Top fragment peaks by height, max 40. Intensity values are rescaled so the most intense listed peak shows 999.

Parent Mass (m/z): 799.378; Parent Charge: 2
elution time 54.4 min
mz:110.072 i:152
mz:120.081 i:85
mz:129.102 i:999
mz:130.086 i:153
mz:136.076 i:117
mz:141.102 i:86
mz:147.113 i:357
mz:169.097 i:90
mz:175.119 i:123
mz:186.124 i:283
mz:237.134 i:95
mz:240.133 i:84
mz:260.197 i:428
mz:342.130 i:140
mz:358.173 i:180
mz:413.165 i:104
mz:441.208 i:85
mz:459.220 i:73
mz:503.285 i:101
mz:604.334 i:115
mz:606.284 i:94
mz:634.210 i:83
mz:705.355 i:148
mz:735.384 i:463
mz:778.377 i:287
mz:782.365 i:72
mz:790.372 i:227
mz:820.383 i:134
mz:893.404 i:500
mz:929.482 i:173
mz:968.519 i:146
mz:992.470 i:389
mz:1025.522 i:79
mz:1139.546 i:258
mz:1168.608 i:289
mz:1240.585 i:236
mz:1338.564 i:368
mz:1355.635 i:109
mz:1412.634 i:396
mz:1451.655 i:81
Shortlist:
1. GKGDTFVDC(+71.04)TGADIK	99%
Modifications: propionamide on C9
Formula: C67H108N18O25S
Share of listed intensity explained: 72%
Bond coverage: 10 of 14
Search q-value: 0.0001
Organism: Homo sapiens
Precursor neutral mass: 1596.741 Da
Order not shown by the fragments: G1-K2, G3-D4, G11-D13
Peak annotations: 120.081 (imm(F)) | 129.102 (y1-H2O) | 130.086 (y1-NH3) | 147.113 (y1) | 169.097 (b2-NH3) | 186.124 (b2) | 260.197 (y2) | 358.173 (b4) | 441.208 (b5-H2O) | 459.220 (b5) | 503.285 (y5) | 604.334 (y6) | 606.284 (b6) | 705.355 (b7) | 778.377 (y7) | 790.372 (precursor-H2O^2+) | 820.383 (b8) | 893.404 (y8) | 992.470 (y9) | 1139.546 (y10) | 1240.585 (y11) | 1338.564 (b13) | 1412.634 (y13) | 1451.655 (b14)

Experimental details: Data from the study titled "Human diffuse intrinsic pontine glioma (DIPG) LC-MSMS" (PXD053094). Origin (species): Homo sapiens. Proteins were proteolysed with trypsin. The measurements used Q Exactive HF as the mass spectrometer and HCD for fragmentation.